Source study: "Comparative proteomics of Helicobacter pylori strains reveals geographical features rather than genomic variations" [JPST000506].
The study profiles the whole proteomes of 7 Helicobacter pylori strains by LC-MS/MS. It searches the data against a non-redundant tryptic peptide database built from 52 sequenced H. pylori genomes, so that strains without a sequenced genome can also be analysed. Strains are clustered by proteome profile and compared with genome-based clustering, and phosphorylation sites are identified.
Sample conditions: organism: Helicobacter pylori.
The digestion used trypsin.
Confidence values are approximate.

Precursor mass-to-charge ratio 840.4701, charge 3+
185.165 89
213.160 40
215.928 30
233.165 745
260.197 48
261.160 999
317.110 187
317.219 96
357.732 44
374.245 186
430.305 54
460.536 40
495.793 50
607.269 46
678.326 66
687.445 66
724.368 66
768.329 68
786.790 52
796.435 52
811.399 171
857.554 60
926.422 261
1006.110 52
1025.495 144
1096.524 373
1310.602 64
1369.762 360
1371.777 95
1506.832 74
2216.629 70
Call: IFIVNAQNLHPNDSVAVGSLIGLK
Chance of being right: 0.90
Alternative assignments: none
Modifications: none
Formula: C114H187N31O33
Calculated monoisotopic mass: 2518.3908 Da
Mass error: -0.9 ppm
Neutral mass: 2518.388 Da
What each peak is: internal IV-CO at 185.165; internal IV at 213.160; a2+ at 233.165; y2+ at 260.197; b2+ at 261.160; internal NDS at 317.110; y3+ at 317.219; b3+ at 374.245; y4+ at 430.305; y7+ at 687.445; y9+ at 857.554; y14+ at 1369.762; y15+ at 1506.832